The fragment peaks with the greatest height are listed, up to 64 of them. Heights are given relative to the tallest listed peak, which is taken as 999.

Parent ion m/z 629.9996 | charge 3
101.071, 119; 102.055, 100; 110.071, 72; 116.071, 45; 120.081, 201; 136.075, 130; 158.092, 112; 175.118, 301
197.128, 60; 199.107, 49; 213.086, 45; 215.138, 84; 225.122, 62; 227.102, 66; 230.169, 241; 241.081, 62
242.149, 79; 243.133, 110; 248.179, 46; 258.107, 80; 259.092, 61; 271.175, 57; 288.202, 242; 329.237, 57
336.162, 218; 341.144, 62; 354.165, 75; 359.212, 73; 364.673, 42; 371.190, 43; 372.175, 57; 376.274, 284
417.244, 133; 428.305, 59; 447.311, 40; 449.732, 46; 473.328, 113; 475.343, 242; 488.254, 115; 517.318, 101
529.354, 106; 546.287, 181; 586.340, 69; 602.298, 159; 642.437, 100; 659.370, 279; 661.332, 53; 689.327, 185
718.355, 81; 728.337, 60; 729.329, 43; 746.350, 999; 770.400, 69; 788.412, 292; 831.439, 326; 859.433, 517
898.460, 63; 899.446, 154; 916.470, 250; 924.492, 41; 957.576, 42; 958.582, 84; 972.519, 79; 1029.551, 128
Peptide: (tmt)-EENSGLLQELEELR
Match confidence: 0.99
Calculated monoisotopic mass: 1886.9788 Da
Share of listed intensity explained: 72%
Protein match: CAP-Gly domain-containing linker protein 1 (CLIP1, P30622)
Measured neutral mass: 1886.977 Da
Annotation: y1 at 175.12; y2 at 288.20; y3 at 417.24; y4 at 546.29; y5 at 659.37; y6 at 788.41; y7 at 916.47; y8 at 1029.55; b1 at 359.21; b2 at 488.25; b3 at 602.30; b4 at 689.33; b5 at 746.35; b6 at 859.43; b7 at 972.52; y1-NH3 at 158.09; y2-NH3 at 271.18; y6-H2O at 770.40; y7-H2O at 898.46; y7-NH3 at 899.45; y7-H2O++ at 449.73; b5-H2O at 728.34; b5-NH3 at 729.33; a4 at 661.33; a5 at 718.36; a6 at 831.44; int EL-CO at 215.14; int EL-H2O at 225.12; int EE-H2O at 241.08; int LQ at 242.15; int EL at 243.13; int QE at 258.11; int EE at 259.09; int ELE-H2O at 354.17; int LQE at 371.19; int ELE at 372.18; Q immonium at 101.07; E immonium at 102.06; whole tag at 230.17

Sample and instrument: The sample was sourced from Homo sapiens. Sample details: strain: A549; material: cells; time: 3 days after transfection; medium: DMEM with 10% fetal calf serum; mixed conditions: siControl and siKMT9alpha knock-down, 4 replicates each. Enzyme used for proteolysis: trypsin. Instrument: Q Exactive; fragmentation: HCD.